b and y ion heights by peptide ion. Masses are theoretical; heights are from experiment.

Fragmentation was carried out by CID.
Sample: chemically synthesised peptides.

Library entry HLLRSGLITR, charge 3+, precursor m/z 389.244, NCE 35
    (126.079 0.01) "b2++"
    (175.119 0.04) "y1"
    (182.621 0.01) "b3++"
    (195.129 0.01) "y3++"
    (251.150 0.17) "b2"
    (260.671 0.03) "b4++"
    (276.167 0.03) "y2"
    (280.182 0.01) "y5++"
    (304.187 0.01) "b5++"
    (323.698 0.01) "y6++"
    (332.698 0.02) "b6++"
    (364.234 0.01) "b3"
    (389.240 0.01) "b7++"
    (389.251 0.01) "y3"
    (401.748 0.03) "y7++"
    (445.782 0.04) "b8++"
    (458.290 0.92) "y8++"
    (496.306 0.03) "b9++"
    (502.335 0.02) "y4"
    (514.832 1.00) "y9++"
    (520.335 0.01) "b4"
    (559.356 0.02) "y5"
    (607.367 0.01) "b5"
    (646.388 0.03) "y6"
    (664.389 0.01) "b6"
    (777.473 0.01) "b7"
    (802.489 0.01) "y7"
    (890.557 0.01) "b8"
    (991.605 0.01) "b9"

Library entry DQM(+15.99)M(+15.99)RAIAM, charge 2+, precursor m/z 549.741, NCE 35
    (221.095 0.23) "y2"
    (244.093 0.01) "b2"
    (281.163 0.01) "y5++"
    (334.180 0.02) "y3"
    (383.155 0.06) "b6++"
    (391.128 0.01) "b3"
    (405.217 0.01) "y4"
    (428.198 0.02) "y7++"
    (439.697 0.24) "b7++"
    (475.215 1.00) "b8++"
    (492.227 0.02) "y8++"
    (538.164 0.02) "b4"
    (561.318 0.01) "y5"
    (694.265 0.01) "b5"
    (708.353 0.02) "y6"
    (765.302 0.08) "b6"
    (855.389 0.03) "y7"
    (878.386 0.54) "b7"
    (949.423 0.09) "b8"
    (983.447 0.01) "y8"

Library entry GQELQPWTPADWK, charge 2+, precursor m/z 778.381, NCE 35
    (315.130 0.07) "b3"
    (333.192 0.05) "y2"
    (359.182 0.01) "y6++"
    (428.214 0.11) "b4"
    (448.219 0.01) "y3"
    (452.222 0.01) "y7++"
    (500.748 0.01) "y8++"
    (519.256 0.01) "y4"
    (556.273 0.24) "b5"
    (564.777 0.01) "y9++"
    (616.309 0.26) "y5"
    (621.319 0.01) "y10++"
    (653.325 0.01) "b6"
    (685.841 0.01) "y11++"
    (717.357 0.10) "y6"
    (839.405 0.06) "b7"
    (903.436 0.02) "y7"
    (940.452 0.16) "b8"
    (1000.489 1.00) "y8"
    (1037.505 0.01) "b9"
    (1108.542 0.01) "b10"
    (1128.547 0.11) "y9"
    (1223.569 0.07) "b11"
    (1241.631 0.04) "y10"
    (1370.674 0.02) "y11"
    (1409.648 0.02) "b12"

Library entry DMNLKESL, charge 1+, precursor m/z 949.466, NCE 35
    (348.177 0.01) "y3"
    (361.118 0.30) "b3"
    (474.202 0.39) "b4"
    (476.271 0.21) "y4"
    (589.356 0.10) "y5"
    (602.297 0.09) "b5"
    (703.398 0.14) "y6"
    (731.339 1.00) "b6"
    (818.371 0.49) "b7"
    (834.439 0.23) "y7"

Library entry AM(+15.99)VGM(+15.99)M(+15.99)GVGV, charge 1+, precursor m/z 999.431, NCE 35
    (318.148 0.01) "b3"
    (375.170 0.01) "b4"
    (478.233 0.04) "y5"
    (522.205 0.04) "b5"
    (625.268 0.03) "y6"
    (669.240 0.12) "b6"
    (682.290 0.14) "y7"
    (726.262 0.10) "b7"
    (781.358 0.36) "y8"
    (825.330 1.00) "b8"
    (882.352 0.17) "b9"
    (928.394 0.01) "y9"

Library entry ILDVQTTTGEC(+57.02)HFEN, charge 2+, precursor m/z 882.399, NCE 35
    (262.103 0.01) "y2"
    (342.202 0.18) "b3"
    (409.172 0.02) "y3"
    (441.271 0.10) "b4"
    (497.190 0.01) "y8++"
    (546.231 0.07) "y4"
    (569.329 0.15) "b5"
    (598.238 0.01) "y10++"
    (662.267 0.08) "y11++"
    (670.377 0.12) "b6"
    (678.317 0.01) "b12++"
    (706.261 0.22) "y5"
    (711.801 0.12) "y12++"
    (751.851 0.13) "b13++"
    (769.315 0.12) "y13++"
    (771.425 0.08) "b7"
    (816.372 1.00) "b14++"
    (825.857 0.04) "y14++"
    (835.304 0.13) "y6"
    (872.472 0.03) "b8"
    (892.325 0.33) "y7"
    (929.494 0.03) "b9"
    (993.373 0.38) "y8"
    (1058.536 0.11) "b10"
    (1094.421 0.38) "y9"
    (1195.468 0.56) "y10"
    (1218.567 0.03) "b11"
    (1323.527 0.26) "y11"
    (1355.626 0.05) "b12"
    (1422.595 0.05) "y12"
    (1502.694 0.05) "b13"
    (1537.622 0.11) "y13"
    (1631.737 0.01) "b14"
    (1650.706 0.01) "y14"

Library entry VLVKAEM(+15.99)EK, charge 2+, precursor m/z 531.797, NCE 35
    (213.160 0.37) "b2"
    (256.184 0.01) "b5++"
    (276.155 0.02) "y2"
    (312.139 0.11) "y5++"
    (312.228 0.11) "b3"
    (376.186 0.10) "y6++"
    (394.223 0.08) "b7++"
    (423.191 0.11) "y3"
    (425.721 1.00) "y7++"
    (440.323 0.06) "b4"
    (458.744 0.02) "b8++"
    (482.263 0.41) "y8++"
    (511.360 0.08) "b5"
    (552.233 0.11) "y4"
    (623.271 0.82) "y5"
    (640.403 0.09) "b6"
    (751.365 0.67) "y6"
    (787.438 0.06) "b7"
    (850.434 0.73) "y7"
    (916.481 0.12) "b8"
    (963.518 0.02) "y8"

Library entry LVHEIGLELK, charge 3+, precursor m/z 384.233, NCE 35
    (147.113 0.07) "y1"
    (195.123 0.01) "y3++"
    (213.160 0.03) "b2"
    (240.134 0.04) "b4++"
    (251.665 0.09) "y4++"
    (260.197 0.43) "y2"
    (280.176 0.08) "y5++"
    (296.676 0.11) "b5++"
    (325.187 0.04) "b6++"
    (336.718 0.03) "y6++"
    (350.219 0.08) "b3"
    (389.239 0.07) "y3"
    (401.239 0.01) "y7++"
    (446.250 0.19) "b8++"
    (469.769 0.32) "y8++"
    (479.261 0.18) "b4"
    (502.324 0.18) "y4"
    (519.303 1.00) "y9++"
    (559.345 0.64) "y5"
    (592.345 0.07) "b5"
    (649.367 0.15) "b6"
    (672.429 0.03) "y6"
    (762.451 0.05) "b7"
    (801.472 0.04) "y7"
    (891.493 0.03) "b8"
    (938.531 0.01) "y8"

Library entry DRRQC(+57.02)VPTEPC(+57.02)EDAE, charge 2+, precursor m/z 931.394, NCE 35
    (272.135 0.01) "b2"
    (334.124 0.01) "y3"
    (428.236 0.01) "b3"
    (463.167 0.01) "y4"
    (507.251 0.01) "b8++"
    (556.295 0.01) "b4"
    (571.772 0.04) "b9++"
    (620.299 0.01) "b10++"
    (623.198 0.01) "y5"
    (700.314 0.02) "b11++"
    (716.326 0.01) "b5"
    (720.250 0.19) "y6"
    (764.835 0.33) "b12++"
    (815.394 0.03) "b6"
    (822.349 1.00) "b13++"
    (849.293 0.01) "y7"
    (857.867 0.05) "b14++"
    (873.880 0.81) "y14++"
    (912.447 0.01) "b7"
    (950.341 0.01) "y8"
    (1013.495 0.01) "b8"
    (1047.394 0.08) "y9"
    (1142.537 0.07) "b9"
    (1146.462 0.01) "y10"
    (1239.590 0.01) "b10"
    (1306.493 0.01) "y11"
    (1399.620 0.01) "b11"
    (1434.551 0.01) "y12"
    (1590.652 0.01) "y13"

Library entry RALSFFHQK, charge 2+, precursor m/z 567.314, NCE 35
    (214.634 0.01) "b4++"
    (228.146 0.02) "b2"
    (275.171 0.10) "y2"
    (280.153 0.02) "y4++"
    (288.169 0.04) "b5++"
    (341.230 0.06) "b3"
    (353.687 0.01) "y5++"
    (397.203 0.04) "y6++"
    (412.230 0.09) "y3"
    (428.262 0.05) "b4"
    (430.232 0.28) "b7++"
    (453.745 0.09) "y7++"
    (489.264 0.09) "y8++"
    (494.262 1.00) "b8++"
    (575.330 0.07) "b5"
    (706.367 0.08) "y5"
    (722.398 0.28) "b6"
    (793.399 0.08) "y6"
    (859.457 0.58) "b7"
    (906.483 0.07) "y7"
    (977.520 0.04) "y8"
    (987.516 0.11) "b8"

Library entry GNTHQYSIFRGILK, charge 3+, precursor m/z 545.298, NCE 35
    (172.072 0.03) "b2"
    (187.144 0.01) "y3++"
    (260.197 0.04) "y2"
    (273.119 0.04) "b3"
    (293.705 0.01) "y5++"
    (351.154 0.01) "b6++"
    (367.240 0.04) "y6++"
    (373.281 0.01) "y3"
    (394.670 0.01) "b7++"
    (410.178 0.05) "b4"
    (423.782 0.03) "y7++"
    (430.302 0.04) "y4"
    (451.212 0.01) "b8++"
    (467.298 0.05) "y8++"
    (538.237 0.07) "b5"
    (548.829 0.01) "y9++"
    (586.404 0.01) "y5"
    (602.797 0.05) "b10++"
    (612.859 0.35) "y10++"
    (631.307 0.12) "b11++"
    (681.388 0.68) "y11++"
    (687.849 0.27) "b12++"
    (701.300 0.04) "b6"
    (731.912 0.48) "y12++"
    (733.472 0.19) "y6"
    (744.391 1.00) "b13++"
    (788.332 0.03) "b7"
    (788.933 0.03) "y13++"
    (846.556 0.02) "y7"
    (901.416 0.02) "b8"
    (933.588 0.02) "y8"
    (1048.485 0.01) "b9"
    (1096.651 0.01) "y9"
    (1204.586 0.01) "b10"
    (1224.710 0.01) "y10"

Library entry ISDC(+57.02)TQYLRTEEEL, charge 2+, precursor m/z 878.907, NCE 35
    (261.145 0.01) "y2"
    (316.150 0.01) "b3"
    (390.187 0.05) "y3"
    (445.235 0.01) "y7++"
    (476.181 0.01) "b4"
    (519.230 0.02) "y4"
    (569.271 0.01) "b9++"
    (577.229 0.01) "b5"
    (620.277 0.12) "y5"
    (641.320 0.01) "y10++"
    (684.317 0.08) "b11++"
    (705.287 0.08) "b6"
    (721.335 0.02) "y11++"
    (748.838 0.28) "b12++"
    (776.378 0.59) "y6"
    (778.849 0.08) "y12++"
    (813.359 1.00) "b13++"
    (822.365 0.10) "y13++"
    (868.351 0.11) "b7"
    (889.463 0.21) "y7"
    (981.435 0.24) "b8"
    (1052.526 0.24) "y8"
    (1137.536 0.35) "b9"
    (1180.584 0.09) "y9"
    (1238.583 0.09) "b10"
    (1281.632 0.05) "y10"
    (1367.626 0.23) "b11"
    (1441.663 0.02) "y11"
    (1496.669 0.19) "b12"
    (1556.690 0.01) "y12"
    (1643.722 0.01) "y13"

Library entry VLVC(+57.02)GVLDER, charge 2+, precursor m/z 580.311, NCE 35
    (175.119 0.02) "y1"
    (213.160 0.26) "b2"
    (304.162 0.26) "y2"
    (312.228 0.13) "b3"
    (316.174 0.01) "y5++"
    (419.188 0.21) "y3"
    (424.700 0.09) "y7++"
    (472.259 0.12) "b4"
    (474.234 1.00) "y8++"
    (529.280 0.07) "b5"
    (530.776 0.11) "y9++"
    (532.273 0.34) "y4"
    (628.349 0.19) "b6"
    (631.341 0.08) "y5"
    (688.362 0.58) "y6"
    (741.433 0.14) "b7"
    (848.393 0.86) "y7"
    (856.460 0.18) "b8"
    (947.461 0.69) "y8"
    (985.502 0.03) "b9"
    (1060.546 0.02) "y9"

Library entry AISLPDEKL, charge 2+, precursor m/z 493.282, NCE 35
    (185.128 0.23) "b2"
    (260.197 0.03) "y2"
    (272.160 0.10) "b3"
    (301.163 0.03) "y5++"
    (385.245 0.13) "b4"
    (389.239 0.05) "y3"
    (401.221 0.06) "y7++"
    (427.735 0.12) "b8++"
    (457.763 0.02) "y8++"
    (482.297 0.01) "b5"
    (504.266 0.01) "y4"
    (597.324 0.02) "b6"
    (601.319 0.64) "y5"
    (714.403 0.13) "y6"
    (726.367 0.03) "b7"
    (801.435 1.00) "y7"
    (854.462 0.08) "b8"
    (914.519 0.01) "y8"